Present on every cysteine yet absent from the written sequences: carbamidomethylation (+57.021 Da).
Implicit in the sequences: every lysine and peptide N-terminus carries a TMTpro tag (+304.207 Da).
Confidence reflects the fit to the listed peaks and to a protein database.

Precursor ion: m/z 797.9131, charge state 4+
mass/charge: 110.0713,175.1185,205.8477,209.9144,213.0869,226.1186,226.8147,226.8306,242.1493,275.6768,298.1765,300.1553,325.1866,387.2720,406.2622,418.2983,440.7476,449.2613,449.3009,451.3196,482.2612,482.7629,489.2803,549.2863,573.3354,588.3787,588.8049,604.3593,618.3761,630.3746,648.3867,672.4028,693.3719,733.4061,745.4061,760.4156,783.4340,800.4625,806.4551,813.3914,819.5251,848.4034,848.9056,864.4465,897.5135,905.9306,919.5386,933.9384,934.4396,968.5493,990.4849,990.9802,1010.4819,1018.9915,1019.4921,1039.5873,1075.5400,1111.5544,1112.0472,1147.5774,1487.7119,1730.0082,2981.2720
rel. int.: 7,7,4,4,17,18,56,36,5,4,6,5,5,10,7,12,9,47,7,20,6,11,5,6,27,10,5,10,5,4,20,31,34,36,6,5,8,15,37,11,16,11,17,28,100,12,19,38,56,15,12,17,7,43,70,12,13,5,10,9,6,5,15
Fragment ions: 175.1185 = y1 +R | 387.2720 = y3 +LV | 573.3354 = y5 +GE | 672.4028 = y6 +V | 800.4625 = y7 +Q | 897.5135 = y8 +P | 449.2613 = y8(2+) | 968.5493 = y9 +A | 1039.5873 = y10 +A | 418.2983 = b1 +L | 618.3761 = b3 +AE | 733.4061 = b4 +D | 864.4465 = b5 +M | 1487.7119 = b10 | 848.4034 = b12(2+) +HA | 933.9384 = b14(2+) +NG | 990.4849 = b15(2+) +I | 1018.9915 = b16(2+) +G | 1075.5400 = b17(2+) +L | 783.4340 = y7-NH3 | 440.7476 = y8-NH3(2+) | 1010.4819 = b16-NH3(2+) | 226.1186 = int. PQ | 242.1493 = int. GLA | 300.1553 = int. GEL | 325.1866 = int. PQV | 110.0713 = imm. H | 848.9056 = b12(2+) M+1 | 934.4396 = b14(2+) M+1 | 990.9802 = b15(2+) M+1 | 1019.4921 = b16(2+) M+1
Proposed sequence: LAEDMVETMYHANGIGLAAPQVGELVR [firm]
Modified residues: only the fixed ones
Formula: C133[13C]7H227N35[15N]2O43S2
Intensity explained: 62%
Backbone bonds with an ion: 17 of 26
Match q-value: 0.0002
Protein match: Peptide deformylase (def, Q6MJL6)
Residues: 30-56
Neutral mass: 3187.623 Da

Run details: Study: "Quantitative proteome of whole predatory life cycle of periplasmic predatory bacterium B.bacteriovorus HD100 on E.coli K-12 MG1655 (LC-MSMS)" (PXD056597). Derived from Bdellovibrio bacteriovorus HD100. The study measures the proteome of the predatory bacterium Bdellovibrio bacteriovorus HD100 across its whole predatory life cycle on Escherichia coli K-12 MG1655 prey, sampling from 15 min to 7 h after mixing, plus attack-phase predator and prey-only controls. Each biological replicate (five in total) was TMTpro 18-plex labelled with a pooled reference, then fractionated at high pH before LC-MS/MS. Conditions of this sample: strain: HD100 and K-12 MG1655; material: cell pellet; genotype: wild type; medium: Ca/HEPES buffer. The digesting enzyme was trypsin. The instrument in this experiment was Orbitrap Fusion Lumos.